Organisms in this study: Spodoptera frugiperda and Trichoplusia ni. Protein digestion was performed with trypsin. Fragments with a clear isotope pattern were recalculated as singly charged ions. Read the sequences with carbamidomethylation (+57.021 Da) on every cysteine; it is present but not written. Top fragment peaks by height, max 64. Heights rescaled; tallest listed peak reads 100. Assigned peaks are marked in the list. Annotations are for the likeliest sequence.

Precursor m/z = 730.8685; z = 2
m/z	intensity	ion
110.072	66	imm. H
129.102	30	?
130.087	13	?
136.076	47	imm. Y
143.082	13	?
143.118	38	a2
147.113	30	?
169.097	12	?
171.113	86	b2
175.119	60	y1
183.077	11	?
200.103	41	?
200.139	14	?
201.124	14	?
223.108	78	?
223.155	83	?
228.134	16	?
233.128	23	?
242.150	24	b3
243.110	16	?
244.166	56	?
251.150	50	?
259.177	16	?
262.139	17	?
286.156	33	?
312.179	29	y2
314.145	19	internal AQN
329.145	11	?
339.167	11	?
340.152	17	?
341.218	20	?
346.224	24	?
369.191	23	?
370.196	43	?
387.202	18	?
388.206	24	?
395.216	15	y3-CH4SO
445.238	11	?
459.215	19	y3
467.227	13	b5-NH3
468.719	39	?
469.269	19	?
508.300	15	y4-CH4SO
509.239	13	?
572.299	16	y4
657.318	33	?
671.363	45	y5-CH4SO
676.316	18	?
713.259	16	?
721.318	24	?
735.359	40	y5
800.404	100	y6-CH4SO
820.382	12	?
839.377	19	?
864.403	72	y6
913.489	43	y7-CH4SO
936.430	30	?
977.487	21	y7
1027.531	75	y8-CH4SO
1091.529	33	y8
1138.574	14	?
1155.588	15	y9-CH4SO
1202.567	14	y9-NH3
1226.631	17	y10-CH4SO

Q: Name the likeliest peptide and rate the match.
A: VAAQNIEYLM(+15.99)HR
Confidence in the match: 99%